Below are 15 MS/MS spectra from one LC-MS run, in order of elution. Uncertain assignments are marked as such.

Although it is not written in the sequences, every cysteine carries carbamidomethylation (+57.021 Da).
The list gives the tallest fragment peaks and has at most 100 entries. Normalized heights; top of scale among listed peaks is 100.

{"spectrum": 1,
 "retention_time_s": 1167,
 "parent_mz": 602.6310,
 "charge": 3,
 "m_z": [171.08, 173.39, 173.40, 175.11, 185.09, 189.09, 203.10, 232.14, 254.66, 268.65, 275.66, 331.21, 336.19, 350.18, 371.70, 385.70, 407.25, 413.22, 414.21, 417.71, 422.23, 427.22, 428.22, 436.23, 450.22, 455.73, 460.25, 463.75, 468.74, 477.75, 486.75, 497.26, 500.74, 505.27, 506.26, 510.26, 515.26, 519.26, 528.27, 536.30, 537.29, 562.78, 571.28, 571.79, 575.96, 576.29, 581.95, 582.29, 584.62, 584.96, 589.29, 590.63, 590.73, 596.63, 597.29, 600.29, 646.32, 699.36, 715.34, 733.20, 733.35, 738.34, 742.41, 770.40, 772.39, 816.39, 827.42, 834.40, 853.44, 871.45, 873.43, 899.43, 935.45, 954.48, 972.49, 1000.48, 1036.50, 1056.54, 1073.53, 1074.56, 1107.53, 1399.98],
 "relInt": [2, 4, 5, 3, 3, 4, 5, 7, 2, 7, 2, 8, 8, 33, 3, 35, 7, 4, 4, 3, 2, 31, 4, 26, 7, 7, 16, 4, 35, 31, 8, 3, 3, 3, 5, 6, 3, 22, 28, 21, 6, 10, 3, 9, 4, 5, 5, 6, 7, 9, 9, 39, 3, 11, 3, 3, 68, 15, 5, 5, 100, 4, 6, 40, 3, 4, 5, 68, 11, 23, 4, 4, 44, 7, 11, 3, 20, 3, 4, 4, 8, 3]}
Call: RLHEYATTTSGEEVGR, secure
Ion assignments: 733.35: y7 | 646.32: y6 | 834.40: y8 | 935.45: y9 | 770.40: b6 | 385.70: b6++ | 350.18: b5++ | 427.22: b7-H2O++ | 477.75: b8-H2O++ | 528.27: b9-H2O++ | 436.23: b7++ | 871.45: b7 | 519.26: b4-NH3 | 536.30: b4 | 1036.50: y10 | 460.25: y4 | 699.36: b5 | 972.49: b8 | 853.44: b7-H2O | 596.63: prec-H2O+++ | 589.29: y5 | 571.79: b10-H2O++ | 1107.53: y11 | 486.75: b8++ | 331.21: y3 | 407.25: b3 | 268.65: b4++ | 954.48: b8-H2O | 232.14: y2 | 742.41: a6 | 203.10: int. TT | 715.34: y7-H2O | 1073.53: b9 | 738.34: b13++ | 189.09: int. TS | 816.39: b15++ | 600.29: b11-H2O++ | 185.09: int. TT-H2O | 175.11: int. TT-CO | 417.71: y8++ | 571.28: y5-H2O | 171.08: int. TS-H2O

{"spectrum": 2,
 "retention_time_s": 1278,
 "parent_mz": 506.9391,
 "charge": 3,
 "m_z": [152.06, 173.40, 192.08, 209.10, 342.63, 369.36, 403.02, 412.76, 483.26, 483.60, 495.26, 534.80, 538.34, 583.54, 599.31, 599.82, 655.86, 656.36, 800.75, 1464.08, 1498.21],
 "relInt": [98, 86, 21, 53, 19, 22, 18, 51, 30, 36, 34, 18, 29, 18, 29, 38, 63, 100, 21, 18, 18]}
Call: AHLEEDTGKLIHR, probable
Ion assignments: 656.36: y11++ M+1 | 655.86: y11++ | 209.10: b2 | 412.76: y7++ | 538.34: y4 | 599.31: y10++ | 534.80: y9++

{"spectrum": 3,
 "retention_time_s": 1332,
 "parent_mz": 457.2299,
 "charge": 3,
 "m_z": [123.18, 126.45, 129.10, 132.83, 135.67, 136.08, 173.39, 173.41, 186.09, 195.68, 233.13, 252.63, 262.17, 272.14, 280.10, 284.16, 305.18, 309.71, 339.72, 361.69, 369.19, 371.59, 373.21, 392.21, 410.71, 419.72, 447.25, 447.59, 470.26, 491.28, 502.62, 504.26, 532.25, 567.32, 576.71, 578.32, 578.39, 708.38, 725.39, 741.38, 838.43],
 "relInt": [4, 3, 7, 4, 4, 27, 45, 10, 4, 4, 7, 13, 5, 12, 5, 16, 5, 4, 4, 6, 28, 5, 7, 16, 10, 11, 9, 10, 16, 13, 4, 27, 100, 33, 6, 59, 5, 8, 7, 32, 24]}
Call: RDPYPYSVSSAK, secure
Ion assignments: 532.25: b4 | 578.32: y6 | 741.38: y7 | 369.19: b3 | 136.08: Y immonium | 504.26: a4 | 838.43: y8 | 392.21: y4 | 491.28: y5 | 272.14: b2 | 419.72: y8++ | 410.71: y8-H2O++ | 129.10: y1-H2O | 305.18: y3

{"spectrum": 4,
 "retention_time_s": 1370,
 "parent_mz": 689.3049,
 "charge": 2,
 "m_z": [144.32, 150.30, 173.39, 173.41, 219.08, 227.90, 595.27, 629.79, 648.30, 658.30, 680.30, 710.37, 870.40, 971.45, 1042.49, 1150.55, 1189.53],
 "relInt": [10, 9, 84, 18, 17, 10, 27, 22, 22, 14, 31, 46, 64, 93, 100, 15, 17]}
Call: TSM[Oxidation]ATCGYETIK, probable
Ion assignments: 1042.49: y9 | 971.45: y8 | 870.40: y7 | 710.37: y6 | 680.30: prec-H2O++ | 595.27: y10++ | 219.08: int. M[Oxidation]A | 1189.53: y10

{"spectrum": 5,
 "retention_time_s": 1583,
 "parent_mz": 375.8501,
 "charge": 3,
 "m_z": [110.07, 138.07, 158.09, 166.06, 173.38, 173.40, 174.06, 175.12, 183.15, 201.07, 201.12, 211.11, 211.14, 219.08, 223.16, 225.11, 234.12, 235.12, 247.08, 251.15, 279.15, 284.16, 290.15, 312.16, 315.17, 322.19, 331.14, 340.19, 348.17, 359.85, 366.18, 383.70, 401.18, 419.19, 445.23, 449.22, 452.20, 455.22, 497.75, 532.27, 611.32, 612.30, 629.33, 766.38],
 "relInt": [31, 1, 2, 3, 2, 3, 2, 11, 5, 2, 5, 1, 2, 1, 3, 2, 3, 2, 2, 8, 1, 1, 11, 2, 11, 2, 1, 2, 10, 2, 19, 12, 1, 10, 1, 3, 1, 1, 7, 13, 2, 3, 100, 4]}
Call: [Acetyl]-M[Oxidation]AVHEPLDR, favoured; or [Acetyl]-M[Oxidation]AVHPELDR, outside chance
The peaks leave doubt about the order of one residue pair.
Ion assignments, assuming the first: 629.33: y5 | 110.07: H immonium | 366.18: int. VHE | 383.70: y6++ | 315.17: y5++ | 175.12: y1 | 290.15: y2 | 348.17: int. VHE-H2O | 183.15: int. PL-CO | 766.38: y6 | 612.30: y5-NH3 | 611.32: y5-H2O | 211.14: int. PL | 340.19: int. EPL | 158.09: y1-NH3 | 455.22: int. EPLD

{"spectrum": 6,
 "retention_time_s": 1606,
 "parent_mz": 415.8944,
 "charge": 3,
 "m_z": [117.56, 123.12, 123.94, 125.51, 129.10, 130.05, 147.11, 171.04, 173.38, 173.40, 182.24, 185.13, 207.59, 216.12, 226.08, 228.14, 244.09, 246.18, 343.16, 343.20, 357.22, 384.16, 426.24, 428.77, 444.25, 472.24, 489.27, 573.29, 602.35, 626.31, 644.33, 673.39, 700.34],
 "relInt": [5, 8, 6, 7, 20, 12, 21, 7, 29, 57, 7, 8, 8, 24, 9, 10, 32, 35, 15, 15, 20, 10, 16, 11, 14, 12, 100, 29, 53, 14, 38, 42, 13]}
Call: DKVTEALNEVK, secure
Ion assignments: 489.27: y4 | 602.35: y5 | 673.39: y6 | 644.33: b6 | 246.18: y2 | 244.09: int. NE | 573.29: b5 | 147.11: y1 | 129.10: y1-H2O | 357.22: y3-H2O | 426.24: b4-H2O | 343.20: b3 | 343.16: int. NEV | 444.25: b4 | 626.31: b6-H2O | 472.24: y4-NH3 | 228.14: int. LN | 226.08: int. NE-H2O

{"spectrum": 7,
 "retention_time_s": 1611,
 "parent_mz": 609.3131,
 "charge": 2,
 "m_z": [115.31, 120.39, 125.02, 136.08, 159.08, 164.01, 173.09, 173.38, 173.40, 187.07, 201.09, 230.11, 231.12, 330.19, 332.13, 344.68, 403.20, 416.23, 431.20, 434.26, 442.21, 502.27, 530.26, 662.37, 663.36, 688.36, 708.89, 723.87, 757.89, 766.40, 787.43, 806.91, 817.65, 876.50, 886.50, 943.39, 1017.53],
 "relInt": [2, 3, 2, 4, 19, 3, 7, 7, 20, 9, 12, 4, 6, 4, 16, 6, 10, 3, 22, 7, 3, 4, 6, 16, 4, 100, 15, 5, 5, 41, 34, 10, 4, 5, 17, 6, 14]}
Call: AEMVVPTSEVR, probable
Ion assignments: 688.36: y6 | 787.43: y7 | 431.20: b4 | 886.50: y8 | 332.13: b3 | 1017.53: y9 | 201.09: b2 | 403.20: a4 | 173.09: a2 | 530.26: b5 | 344.68: y6++ | 231.12: int. MV | 330.19: int. MVV | 502.27: a5

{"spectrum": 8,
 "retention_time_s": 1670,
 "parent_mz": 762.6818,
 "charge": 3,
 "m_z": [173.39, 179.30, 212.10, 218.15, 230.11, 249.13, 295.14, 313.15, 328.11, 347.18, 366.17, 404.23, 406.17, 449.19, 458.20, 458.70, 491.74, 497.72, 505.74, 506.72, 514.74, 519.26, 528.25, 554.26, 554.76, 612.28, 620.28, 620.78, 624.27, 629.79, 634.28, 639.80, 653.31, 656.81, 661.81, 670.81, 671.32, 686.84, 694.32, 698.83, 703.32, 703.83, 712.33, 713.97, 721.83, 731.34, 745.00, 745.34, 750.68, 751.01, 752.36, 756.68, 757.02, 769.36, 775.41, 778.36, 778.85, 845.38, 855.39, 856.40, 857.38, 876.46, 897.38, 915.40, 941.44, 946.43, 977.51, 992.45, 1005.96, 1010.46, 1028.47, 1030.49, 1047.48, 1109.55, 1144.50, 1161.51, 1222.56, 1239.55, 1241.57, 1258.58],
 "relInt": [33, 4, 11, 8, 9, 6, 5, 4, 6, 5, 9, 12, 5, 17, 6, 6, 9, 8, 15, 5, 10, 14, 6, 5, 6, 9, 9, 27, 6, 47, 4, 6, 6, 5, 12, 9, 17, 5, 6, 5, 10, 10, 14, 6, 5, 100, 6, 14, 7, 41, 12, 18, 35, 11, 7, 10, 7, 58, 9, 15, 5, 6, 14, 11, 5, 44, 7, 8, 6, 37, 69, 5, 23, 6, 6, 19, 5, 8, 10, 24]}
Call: EFKEHEDLPNTTNPDDWAK, secure
Ion assignments: 731.34: y6 | 1028.47: b8 | 845.38: y7 | 629.79: y11++ | 946.43: y8 | 1010.46: b8-H2O | 757.02: prec-NH3+++ | 620.78: y11-H2O++ | 1258.58: y11 | 1047.48: y9 | 1161.51: y10 | 756.68: prec-H2O+++ | 671.32: b5 | 449.19: b7-H2O++ | 505.74: b8-H2O++ | 897.38: b7-H2O | 712.33: b12-H2O++ | 519.26: y4 | 404.23: y3 | 661.81: b11-H2O++ | 769.36: b13-H2O++ | 915.40: b7 | 212.10: int. PN | 514.74: b8++ | 778.36: b13++ | 670.81: b11++ | 620.28: b10++ | 366.17: y6++ | 1239.55: b10 | 218.15: y2 | 328.11: int. PDD | 1144.50: y10-NH3 | 653.31: b5-H2O | 554.76: b9-NH3++ | 458.70: b7++ M+1 | 528.25: int. PNTTN | 458.20: b7++ | 249.13: a2 | 554.26: b9-H2O++ | 295.14: int. PNT-H2O | 634.28: y5 | 313.15: int. PNT

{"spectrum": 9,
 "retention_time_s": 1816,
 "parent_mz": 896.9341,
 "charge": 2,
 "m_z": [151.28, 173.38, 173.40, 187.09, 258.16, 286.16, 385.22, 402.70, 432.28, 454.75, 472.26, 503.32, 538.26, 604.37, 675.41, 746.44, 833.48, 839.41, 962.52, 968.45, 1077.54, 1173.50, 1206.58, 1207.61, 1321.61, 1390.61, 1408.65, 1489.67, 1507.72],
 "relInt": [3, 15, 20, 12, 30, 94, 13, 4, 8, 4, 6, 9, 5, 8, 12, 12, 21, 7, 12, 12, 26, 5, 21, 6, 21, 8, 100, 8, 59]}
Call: VWVSDEDESAATATIAK, secure
Ion assignments: 1408.65: y14 | 286.16: b2 | 1507.72: y15 | 258.16: a2 | 1077.54: y11 | 1321.61: y13 | 1206.58: y12 | 833.48: y9 | 385.22: b3 | 962.52: y10 | 746.44: y8 | 675.41: y7 | 503.32: y5 | 432.28: y4 | 604.37: y6 | 472.26: b4

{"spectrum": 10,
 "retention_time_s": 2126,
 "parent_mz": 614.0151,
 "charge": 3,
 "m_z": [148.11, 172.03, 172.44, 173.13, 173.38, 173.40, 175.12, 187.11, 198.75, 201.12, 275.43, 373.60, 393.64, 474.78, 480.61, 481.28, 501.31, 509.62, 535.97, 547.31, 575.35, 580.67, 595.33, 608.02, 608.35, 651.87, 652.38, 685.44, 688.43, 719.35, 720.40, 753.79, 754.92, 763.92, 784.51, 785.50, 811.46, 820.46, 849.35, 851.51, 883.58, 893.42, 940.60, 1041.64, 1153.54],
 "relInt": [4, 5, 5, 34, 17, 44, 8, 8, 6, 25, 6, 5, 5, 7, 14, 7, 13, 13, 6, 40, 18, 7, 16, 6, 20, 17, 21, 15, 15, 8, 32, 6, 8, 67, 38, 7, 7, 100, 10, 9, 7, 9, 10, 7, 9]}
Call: TVLSHLSLILSTERDR, probable
Ion assignments: 820.46: y14++ | 763.92: y13++ | 547.31: y14+++ | 173.13: a2 | 720.40: y12++ | 201.12: b2 | 652.38: y11++ M+1 | 608.35: prec-NH3+++ | 651.87: y11++ | 595.33: y10++ | 509.62: y13+++ | 754.92: y13-H2O++ | 175.12: y1 | 811.46: y14-H2O++ | 608.02: prec-H2O+++
Probably co-isolated: SVTGVVALGAVVR/2 at m/z 614.37, with 187.11: b2 | 501.31: y5 | 685.44: y7 | 784.51: y8 | 883.58: y9 | 940.60: y10 | 1041.64: y11

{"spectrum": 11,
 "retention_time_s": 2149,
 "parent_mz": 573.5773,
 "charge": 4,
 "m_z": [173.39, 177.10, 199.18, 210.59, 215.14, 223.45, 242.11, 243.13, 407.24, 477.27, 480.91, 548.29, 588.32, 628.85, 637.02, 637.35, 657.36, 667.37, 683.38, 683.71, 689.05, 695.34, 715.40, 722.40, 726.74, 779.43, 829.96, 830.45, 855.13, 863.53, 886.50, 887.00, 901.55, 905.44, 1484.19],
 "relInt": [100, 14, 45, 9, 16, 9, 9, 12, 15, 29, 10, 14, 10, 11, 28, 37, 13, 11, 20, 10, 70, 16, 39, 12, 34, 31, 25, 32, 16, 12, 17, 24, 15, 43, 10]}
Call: LIGVHLTGAPSGWTSAKDVILR, probable
Ion assignments: 689.05: y20+++ | 199.18: a2 | 715.40: y13++ | 637.35: y18+++ M+1 | 726.74: y21+++ | 830.45: b17-NH3++ | 779.43: y15++ | 477.27: y13+++ | 637.02: y18+++ | 829.96: y16++ | 887.00: y17++ M+1 | 886.50: y17++ | 215.14: int. LT | 901.55: y8

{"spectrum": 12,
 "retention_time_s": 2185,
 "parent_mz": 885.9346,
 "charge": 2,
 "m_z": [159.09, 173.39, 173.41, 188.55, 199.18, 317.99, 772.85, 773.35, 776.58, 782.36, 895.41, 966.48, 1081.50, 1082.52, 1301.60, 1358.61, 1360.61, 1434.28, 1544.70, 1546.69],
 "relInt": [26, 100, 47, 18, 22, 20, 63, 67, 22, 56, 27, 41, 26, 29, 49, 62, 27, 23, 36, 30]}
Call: ILWGGYDAIYHYGSR, probable
Ion assignments: 773.35: y13++ M+1 | 772.85: y13++ | 1358.61: y12 | 782.36: y6 | 1301.60: y11 | 966.48: y8 | 1544.70: y13 | 159.09: W immonium | 1081.50: y9 | 199.18: a2

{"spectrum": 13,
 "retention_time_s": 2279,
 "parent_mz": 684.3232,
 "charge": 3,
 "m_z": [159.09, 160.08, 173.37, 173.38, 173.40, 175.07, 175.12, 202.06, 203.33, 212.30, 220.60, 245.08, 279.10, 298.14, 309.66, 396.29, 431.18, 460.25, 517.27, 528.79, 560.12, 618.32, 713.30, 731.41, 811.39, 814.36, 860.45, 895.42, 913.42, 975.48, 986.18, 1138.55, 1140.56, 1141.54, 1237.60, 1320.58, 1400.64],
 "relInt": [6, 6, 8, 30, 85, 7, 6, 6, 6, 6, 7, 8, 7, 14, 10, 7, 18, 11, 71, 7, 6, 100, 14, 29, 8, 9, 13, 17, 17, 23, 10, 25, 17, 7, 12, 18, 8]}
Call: DSLDPNATVYDEITGGVER, secure
Ion assignments: 618.32: y6 | 517.27: y5 | 731.41: y7 | 1138.55: y10 | 975.48: y9 | 1320.58: b12 | 431.18: b4 | 913.42: b9 | 895.42: b9-H2O | 298.14: b3-H2O | 713.30: b7 | 860.45: y8 | 1237.60: y11 | 460.25: y4 | 309.66: y6++ | 814.36: b8 | 245.08: int. DE | 279.10: int. YD | 175.07: a2 | 175.12: y1

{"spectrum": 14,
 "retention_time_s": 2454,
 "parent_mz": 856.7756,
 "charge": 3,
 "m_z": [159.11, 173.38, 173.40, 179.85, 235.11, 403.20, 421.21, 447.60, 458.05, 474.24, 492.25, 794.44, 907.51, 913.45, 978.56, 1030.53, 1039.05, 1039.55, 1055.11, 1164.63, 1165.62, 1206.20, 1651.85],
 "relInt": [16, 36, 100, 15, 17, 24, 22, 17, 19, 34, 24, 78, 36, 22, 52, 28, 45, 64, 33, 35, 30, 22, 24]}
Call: SVYAAPVTQSASNQWAINFTLTAK, probable
Ion assignments: 794.44: y7 | 1039.55: y19++ M+1 | 978.56: y9 | 1039.05: y19++ | 907.51: y8 | 1164.63: y10 | 474.24: b5-H2O | 1030.53: y19-NH3++ | 403.20: b4-H2O | 1651.85: y15 | 492.25: b5 | 421.21: b4 | 235.11: int. YA | 159.11: a2

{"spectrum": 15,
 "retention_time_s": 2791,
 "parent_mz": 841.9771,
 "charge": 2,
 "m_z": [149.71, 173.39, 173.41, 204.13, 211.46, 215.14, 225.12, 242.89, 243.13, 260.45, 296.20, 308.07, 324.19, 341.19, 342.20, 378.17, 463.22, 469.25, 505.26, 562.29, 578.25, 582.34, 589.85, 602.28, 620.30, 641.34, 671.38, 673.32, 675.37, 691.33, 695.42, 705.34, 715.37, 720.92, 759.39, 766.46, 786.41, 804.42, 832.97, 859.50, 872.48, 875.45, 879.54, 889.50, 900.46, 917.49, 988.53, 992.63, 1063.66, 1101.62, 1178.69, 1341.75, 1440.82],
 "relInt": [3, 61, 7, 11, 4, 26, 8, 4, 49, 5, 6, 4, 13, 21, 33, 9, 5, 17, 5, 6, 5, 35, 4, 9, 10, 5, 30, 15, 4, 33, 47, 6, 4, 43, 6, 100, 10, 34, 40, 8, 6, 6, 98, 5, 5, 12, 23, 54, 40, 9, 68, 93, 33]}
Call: EIVYDALLAILQHGK, secure
Ion assignments: 766.46: y7 | 879.54: y8 | 1341.75: y12 | 1178.69: y11 | 992.63: y9 | 243.13: b2 | 695.42: y6 | 720.92: y13++ | 1063.66: y10 | 832.97: prec-H2O++ | 582.34: y5 | 804.42: b7 | 691.33: b6 | 342.20: b3 | 1440.82: y13 | 671.38: y12++ | 215.14: a2 | 988.53: b9 | 341.19: y3 | 469.25: y4 | 673.32: b6-H2O | 324.19: b3-H2O | 917.49: b8 | 204.13: y2 | 620.30: b5 | 786.41: b7-H2O | 602.28: b5-H2O | 1101.62: b10 | 378.17: int. VYD | 225.12: b2-H2O | 505.26: b4 | 889.50: a8 | 463.22: int. YDAL | 589.85: y11++

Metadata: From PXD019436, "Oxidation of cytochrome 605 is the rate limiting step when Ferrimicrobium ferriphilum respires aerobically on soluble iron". The sample under study is from Ferrimicrobium acidiphilum DSM 19497. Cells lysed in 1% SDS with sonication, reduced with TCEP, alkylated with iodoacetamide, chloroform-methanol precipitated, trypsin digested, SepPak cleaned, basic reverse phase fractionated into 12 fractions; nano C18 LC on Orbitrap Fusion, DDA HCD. Sample details: run type: fraction series; strain: DSM 19497; material: cells; fraction: basic reverse phase fraction 05. Peptides were generated by digestion with trypsin. The fragmentation method was HCD, and the measurements were made on Orbitrap Fusion.